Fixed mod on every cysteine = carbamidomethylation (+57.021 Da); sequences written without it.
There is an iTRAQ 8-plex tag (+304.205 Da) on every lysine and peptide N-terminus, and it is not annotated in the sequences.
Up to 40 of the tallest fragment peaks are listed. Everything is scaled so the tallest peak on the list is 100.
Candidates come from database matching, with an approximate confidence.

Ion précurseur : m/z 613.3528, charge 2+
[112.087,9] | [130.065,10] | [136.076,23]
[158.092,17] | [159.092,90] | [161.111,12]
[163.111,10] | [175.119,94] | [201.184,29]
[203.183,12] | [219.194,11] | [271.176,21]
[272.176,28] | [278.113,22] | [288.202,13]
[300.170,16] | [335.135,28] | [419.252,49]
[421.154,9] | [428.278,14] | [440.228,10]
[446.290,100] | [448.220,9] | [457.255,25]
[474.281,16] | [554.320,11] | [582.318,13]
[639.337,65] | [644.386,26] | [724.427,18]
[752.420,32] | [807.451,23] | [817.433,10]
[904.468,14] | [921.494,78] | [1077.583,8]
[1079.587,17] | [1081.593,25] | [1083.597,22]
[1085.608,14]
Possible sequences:
1) NYGIWLR (99%)
Formula: C51[13C]7H88N15[15N]O13; Calculated mass: 1224.6922 Da; Precursor error: -0.9 ppm; Cleavages seen: 6 of 6; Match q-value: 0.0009; Protein: 60S ribosomal protein L18a (PTTT1_LOCUS14136, A0A8J9T2G5)
Labelled peaks:
* 112.087 = immonium R-NH3
* 136.076 = immonium Y
* 158.092 = y1-NH3
* 159.092 = immonium W
* 175.119 = y1
* 271.176 = y2-NH3
* 272.176 = IW-CO internal
* 288.202 = y2
* 300.170 = IW internal
* 419.252 = b1
* 457.255 = y3-NH3
* 474.281 = y3
* 554.320 = a2
* 582.318 = b2
* 639.337 = b3
* 644.386 = y5
* 724.427 = a4
* 752.420 = b4
* 807.451 = y6

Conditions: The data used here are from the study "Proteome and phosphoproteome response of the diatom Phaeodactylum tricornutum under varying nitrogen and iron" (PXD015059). Source organism: Phaeodactylum tricornutum. Recorded for this sample: material: cells. Digested with trypsin. The instrument was LTQ Orbitrap Velos.